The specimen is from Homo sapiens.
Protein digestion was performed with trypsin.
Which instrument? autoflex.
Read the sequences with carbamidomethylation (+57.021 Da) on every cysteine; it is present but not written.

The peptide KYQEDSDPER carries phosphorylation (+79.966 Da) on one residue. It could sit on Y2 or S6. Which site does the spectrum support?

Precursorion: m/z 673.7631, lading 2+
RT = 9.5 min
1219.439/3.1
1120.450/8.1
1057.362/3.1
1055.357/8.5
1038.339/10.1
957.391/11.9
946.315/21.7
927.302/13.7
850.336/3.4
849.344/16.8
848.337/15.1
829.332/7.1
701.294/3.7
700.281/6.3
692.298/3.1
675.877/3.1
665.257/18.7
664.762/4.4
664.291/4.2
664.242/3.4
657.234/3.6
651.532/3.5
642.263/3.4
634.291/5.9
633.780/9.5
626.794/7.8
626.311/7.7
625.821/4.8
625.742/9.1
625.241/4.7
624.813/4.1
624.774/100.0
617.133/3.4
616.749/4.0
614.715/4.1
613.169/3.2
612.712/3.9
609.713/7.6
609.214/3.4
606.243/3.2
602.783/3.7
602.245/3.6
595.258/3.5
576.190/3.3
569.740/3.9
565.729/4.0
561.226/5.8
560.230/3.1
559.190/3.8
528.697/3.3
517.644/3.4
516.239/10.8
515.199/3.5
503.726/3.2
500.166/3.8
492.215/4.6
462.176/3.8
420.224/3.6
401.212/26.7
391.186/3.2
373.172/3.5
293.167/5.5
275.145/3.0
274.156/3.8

The ions b5 at 664.291, y7 at 927.302 and y8 at 1055.357 fit S6 and not Y2. S6 is the modified position, so the peptide reads KYQEDS(+79.97)DPER.

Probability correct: 99%
Assignments: 401.212: y3, 516.239: y4, 927.302: y7, 1055.357: y8, 609.713: y9++, 420.224: b3, 664.291: b5, 946.315: b7, 700.281: y6-H3PO4, 829.332: y7-H3PO4, 957.391: y8-H3PO4, 1038.339: y8-NH3, 1120.450: y9-H3PO4, 274.156: b2-H2O, 848.337: b7-H3PO4, 624.774: precursor-H3PO4++, 664.762: precursor-H2O++, 665.257: precursor-NH3++